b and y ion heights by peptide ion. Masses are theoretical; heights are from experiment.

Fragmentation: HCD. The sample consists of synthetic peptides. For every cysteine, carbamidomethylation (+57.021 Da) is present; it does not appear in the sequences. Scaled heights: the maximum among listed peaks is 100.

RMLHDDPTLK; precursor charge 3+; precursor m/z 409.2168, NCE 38
147.1128	27	y1
260.1969	10	y2
269.6496	22	b4++
288.1489	13	b2
327.1630	30	b5++
361.2445	4	y3
384.6765	100	b6++
401.2329	47	b3
433.2029	4	b7++
458.2973	9	y4
538.2919	6	b4
653.3188	11	b5
688.3512	2	y6
768.3458	41	b6

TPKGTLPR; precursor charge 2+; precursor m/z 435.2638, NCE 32
175.1190	24	y1
199.1077	10	b2
272.1717	14	y2
327.2027	7	b3
336.2136	34	y6++
384.7400	46	y7++
486.3035	11	y4
543.3250	100	y5
598.3559	2	b6
671.4199	40	y6
768.4727	6	y7

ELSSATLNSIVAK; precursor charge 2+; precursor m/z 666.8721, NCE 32
147.1128	18	y1
218.1499	38	y2
243.1339	49	b2
317.2183	40	y3
330.1660	8	b3
417.1980	2	b4
423.2582	3	y8++
430.3024	13	y4
488.2351	2	b5
517.3344	21	y5
589.2828	1	b6
631.3774	62	y6
744.4614	53	y7
845.5091	100	y8
916.5462	49	y9
1003.5782	37	y10
1090.6102	84	y11

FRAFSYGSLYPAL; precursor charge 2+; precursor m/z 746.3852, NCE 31
132.1019	3	y1
203.1390	7	y2
300.1918	100	y3
463.2551	11	y4
515.2612	1	b9++
522.2823	2	b4
596.7929	1	b10++
609.3143	1	b5
772.3777	2	b6
829.3992	2	b7
916.4312	9	b8
1029.5153	33	b9
1192.5786	75	b10
1360.6685	2	b12

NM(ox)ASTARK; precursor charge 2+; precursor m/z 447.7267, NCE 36
147.1128	5	y1
262.0856	38	b2
281.6690	3	y5++
303.2139	3	y2
317.1876	5	y6++
333.1227	4	b3
374.2510	10	y3
390.7053	4	y7++
475.2987	27	y4
562.3307	83	y5
633.3679	100	y6
780.4033	2	y7

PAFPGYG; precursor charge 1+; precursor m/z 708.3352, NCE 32
169.0972	37	b2
239.1026	20	y2
296.1241	9	y3
316.1656	14	b3
393.1768	100	y4
413.2183	3	b4
470.2398	3	b5
540.2453	18	y5
633.3031	3	b6

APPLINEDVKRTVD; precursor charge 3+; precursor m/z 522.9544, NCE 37
134.0448	47	y1
169.0972	50	b2
233.1132	3	y2
266.1499	5	b3
309.6821	5	y5++
359.2163	36	y6++
416.7298	6	y7++
490.2620	18	y4
538.2725	27	y9++
539.3006	3	b10++
594.8146	52	y10++
618.3569	35	y5
651.3566	32	y11++
699.8830	100	y12++
717.4254	30	y6
748.4094	8	y13++
832.4523	27	y7
961.4949	23	y8
1075.5378	73	y9
1188.6219	44	y10
1301.7059	11	y11

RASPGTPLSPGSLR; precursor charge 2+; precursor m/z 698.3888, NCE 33
175.1190	100	y1
228.1455	11	b2
288.2030	8	y2
315.1775	29	b3
334.1797	8	b7++
375.2350	3	y3
413.7427	5	y8++
434.2378	6	b9++
511.2749	2	b11++
529.3093	24	y5
541.3036	10	y11++
570.2994	44	b6
584.8196	5	y12++
616.3413	14	y6
729.4254	4	y7
780.4363	27	b8
826.4781	53	y8
867.4683	80	b9
927.5258	5	y9
984.5472	9	y10
1021.5425	8	b11
1081.6000	45	y11
1108.5746	18	b12
1168.6321	22	y12
1221.6586	23	b13
1239.6692	35	y13